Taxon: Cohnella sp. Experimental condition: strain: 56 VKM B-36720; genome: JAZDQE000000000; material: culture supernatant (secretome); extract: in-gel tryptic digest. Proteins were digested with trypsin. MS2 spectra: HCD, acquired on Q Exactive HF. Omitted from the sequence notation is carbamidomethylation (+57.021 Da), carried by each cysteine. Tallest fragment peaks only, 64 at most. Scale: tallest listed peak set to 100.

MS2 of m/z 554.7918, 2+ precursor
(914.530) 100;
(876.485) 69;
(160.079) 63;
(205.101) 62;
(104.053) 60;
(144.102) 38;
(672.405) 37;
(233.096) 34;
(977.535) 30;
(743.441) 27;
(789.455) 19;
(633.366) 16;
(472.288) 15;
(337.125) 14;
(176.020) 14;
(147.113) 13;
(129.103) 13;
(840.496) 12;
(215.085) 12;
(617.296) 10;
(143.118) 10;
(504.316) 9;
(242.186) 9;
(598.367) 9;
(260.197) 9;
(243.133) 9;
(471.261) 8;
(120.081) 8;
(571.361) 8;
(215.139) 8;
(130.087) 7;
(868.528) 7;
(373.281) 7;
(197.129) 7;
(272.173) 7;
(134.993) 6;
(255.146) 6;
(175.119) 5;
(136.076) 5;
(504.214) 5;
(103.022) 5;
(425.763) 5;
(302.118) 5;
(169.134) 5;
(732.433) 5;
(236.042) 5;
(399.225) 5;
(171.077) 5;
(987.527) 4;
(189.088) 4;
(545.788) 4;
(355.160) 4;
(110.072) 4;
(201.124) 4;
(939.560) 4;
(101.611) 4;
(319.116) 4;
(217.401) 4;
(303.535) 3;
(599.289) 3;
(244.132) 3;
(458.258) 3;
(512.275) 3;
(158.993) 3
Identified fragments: 147.113 -> y1 +K | 260.197 -> y2 +L | 373.281 -> y3 +L | 504.316 -> y4 +M | 633.366 -> y5 +E | 732.433 -> y6 +V | 789.455 -> y7 +G | 876.485 -> y8 +S | 977.535 -> y9 +T | 233.096 -> b2 +MT | 129.103 -> y1-H2O | 130.087 -> y1-NH3 | 242.186 -> y2-H2O | 215.085 -> b2-H2O | 302.118 -> b3-H2O | 205.101 -> a2 | 545.788 -> precursor-H2O^2+ | 104.053 -> immonium M
Putative peptide: MTSGVEMLLK [99%]
Mods: none | Monoisotopic mass: 1107.5668 Da | Precursor error: +2.0 ppm | Intensity explained: 42% | Cleavages seen: 9 of 9 | Measured neutral mass: 1107.569 Da | Residues whose order the peaks leave open: none